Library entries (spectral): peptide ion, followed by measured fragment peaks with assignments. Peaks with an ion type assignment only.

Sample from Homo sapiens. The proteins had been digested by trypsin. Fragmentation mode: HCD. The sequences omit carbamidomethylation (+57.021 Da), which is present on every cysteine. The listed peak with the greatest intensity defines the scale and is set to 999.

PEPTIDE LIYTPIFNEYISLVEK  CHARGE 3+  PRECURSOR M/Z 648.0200
136.076 871 Y immonium
147.112 182 y(1)
173.128 162 int. IS-CO
183.149 492 int. PI-CO
185.164 202 int. LV-CO
199.180 999 a(2)
201.122 230 int. IS
211.144 377 int. PI
213.160 54 int. LV
226.081 126 int. NE-H2O
227.175 446 b(2)
229.118 75 int. VE
244.092 219 int. NE
258.144 243 y(2)-H2O
262.119 204 int. FN
276.154 294 y(2)
358.212 78 int. PIF
375.223 175 y(3)
390.239 73 b(3)
407.155 57 int. NEY
488.306 158 y(4)
491.284 192 b(4)
575.336 857 y(5)
588.330 61 b(5)
601.298 133 int. PIFNE
688.422 634 y(6)
726.389 72 y(12)²⁺
851.491 427 y(7)
980.517 176 y(8)
1094.566 212 y(9)
1241.632 160 y(10)
Confidence in the match: very high

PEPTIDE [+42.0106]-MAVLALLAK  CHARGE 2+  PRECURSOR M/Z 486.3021
72.081 245 V immonium
84.081 69 K-NH3 immonium
86.097 999 L/I immonium
104.053 284 M immonium
129.102 173 y(1)-H2O
130.086 62 y(1)-NH3
146.063 967 a(1)
147.113 211 y(1)
185.129 61 int. LA
217.100 495 a(2)
218.149 188 y(2)
227.084 233 b(2)-H2O
245.095 723 b(2)
284.196 79 int. AVL
298.213 223 int. LAL
331.234 192 y(3)
344.162 92 b(3)
369.248 81 int. ALLA
397.283 64 int. VLAL
444.318 60 y(4)
515.353 208 y(5)
628.437 402 y(6)
727.499 282 y(7)
798.544 150 y(8)
Confidence in the match: very high

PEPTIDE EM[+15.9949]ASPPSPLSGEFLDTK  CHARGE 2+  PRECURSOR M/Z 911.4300
120.081 342 F immonium
129.103 210 y(1)-H2O
147.113 112 y(1)
159.076 74 int. AS
173.129 324 int. LS-CO
185.092 85 int. SP
201.124 250 int. LS
213.088 94 b(2)-CH4SO
248.161 151 y(2)
259.075 419 b(2)-H2O
277.086 239 b(2)
282.145 140 int. SPP
330.110 195 b(3)-H2O
348.121 126 b(3)
363.187 92 y(3)
417.144 218 b(4)-H2O
435.153 165 b(4)
694.359 999 y(13)²⁺
879.433 300 p-CH4SO²⁺
896.436 87 y(8)
902.424 89 p-H2O²⁺
1106.572 219 y(10)
1290.665 186 y(12)
1387.710 675 y(13)
Confidence in the match: very high

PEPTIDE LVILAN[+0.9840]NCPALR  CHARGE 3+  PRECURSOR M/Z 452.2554
133.043 225 C(cam) immonium
141.102 84 int. PA-CO
157.133 108 int. LA-CO
158.092 83 y(1)-NH3
169.096 137 int. PA
175.119 450 y(1)
185.128 96 int. LA
185.164 540 a(2)
199.180 226 int. IL-CO
213.159 371 b(2)
227.175 140 int. IL
228.650 75 y(4)²⁺
230.077 146 int. N[+0.9840]N
271.176 84 y(2)-NH3
282.180 33 int. PAL
288.202 102 y(2)
298.212 82 int. ILA
301.113 33 int. AN[+0.9840]N
326.241 147 b(3)
329.128 39 int. CPA
359.239 208 y(3)
397.278 40 int. VILA
439.266 111 y(4)-NH3
456.292 999 y(4)
616.322 131 y(5)
730.362 47 y(6)
845.394 86 y(7)
899.397 78 y(8)-NH3
916.426 128 y(8)
Confidence in the match: high

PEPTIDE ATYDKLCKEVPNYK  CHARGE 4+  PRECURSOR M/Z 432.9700
102.055 78 E immonium
129.102 999 y(1)-H2O
130.087 188 y(1)-NH3
136.076 984 Y immonium
145.097 149 a(2)
147.113 214 y(1)
155.082 63 b(2)-H2O
173.092 67 b(2)
261.138 33 y(4)²⁺
310.177 116 y(2)
357.212 34 int. DKL
375.167 39 int. PNY
424.219 38 y(3)
521.272 280 y(4)
620.339 75 y(5)
749.374 32 y(6)
Confidence in the match: very high